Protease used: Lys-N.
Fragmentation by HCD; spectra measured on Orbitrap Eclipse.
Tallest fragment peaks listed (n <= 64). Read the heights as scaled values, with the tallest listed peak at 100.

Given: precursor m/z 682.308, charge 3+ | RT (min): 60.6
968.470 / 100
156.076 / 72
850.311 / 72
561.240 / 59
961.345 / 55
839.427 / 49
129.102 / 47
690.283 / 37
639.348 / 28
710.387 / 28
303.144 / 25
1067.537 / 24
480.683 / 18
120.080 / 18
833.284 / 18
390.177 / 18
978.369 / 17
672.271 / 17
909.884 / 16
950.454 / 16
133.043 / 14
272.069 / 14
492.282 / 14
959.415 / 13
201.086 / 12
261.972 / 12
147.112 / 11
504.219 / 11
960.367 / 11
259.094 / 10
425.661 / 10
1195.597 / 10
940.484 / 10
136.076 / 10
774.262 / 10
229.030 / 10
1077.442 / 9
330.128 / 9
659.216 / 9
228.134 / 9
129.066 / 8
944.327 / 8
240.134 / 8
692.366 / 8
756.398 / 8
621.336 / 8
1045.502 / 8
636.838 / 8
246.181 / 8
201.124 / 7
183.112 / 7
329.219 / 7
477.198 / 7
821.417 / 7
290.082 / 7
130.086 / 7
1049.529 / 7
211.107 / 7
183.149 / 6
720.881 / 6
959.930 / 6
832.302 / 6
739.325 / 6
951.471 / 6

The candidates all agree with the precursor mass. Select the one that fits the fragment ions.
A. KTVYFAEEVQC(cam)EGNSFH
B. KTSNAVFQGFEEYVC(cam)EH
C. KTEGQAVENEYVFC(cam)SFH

Answer A: KTVYFAEEVQC(cam)EGNSFH. Ion types: b and y; matched: 18 for A, 1 for B and 4 for C.

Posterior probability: 99%
Fragment assignments:
b8: 968.470
y1: 156.076
y7: 850.311
y5: 561.240
y8-NH3: 961.345
b7: 839.427
y6: 690.283
b5: 639.348
b6: 710.387
y2: 303.144
b9: 1067.537
y8-H2O 2+: 480.683
imm. F: 120.080
y7-NH3: 833.284
y3: 390.177
y8: 978.369
y6-H2O: 672.271
b8-H2O: 950.454
imm. C(cam): 133.043
internal C(cam)E-H2O: 272.069
b4: 492.282
internal AE: 201.086
y4: 504.219
y8-H2O: 960.367
internal EE: 259.094
y7 2+: 425.661
b10: 1195.597
imm. Y: 136.076
y9: 1077.442
internal AEE: 330.128
internal VQ: 228.134
b5-H2O: 621.336
internal TV: 201.124
internal TV-H2O: 183.112
b3: 329.219
internal FAEE: 477.198
b7-H2O: 821.417
internal C(cam)E: 290.082
b9-H2O: 1049.529
y7-H2O: 832.302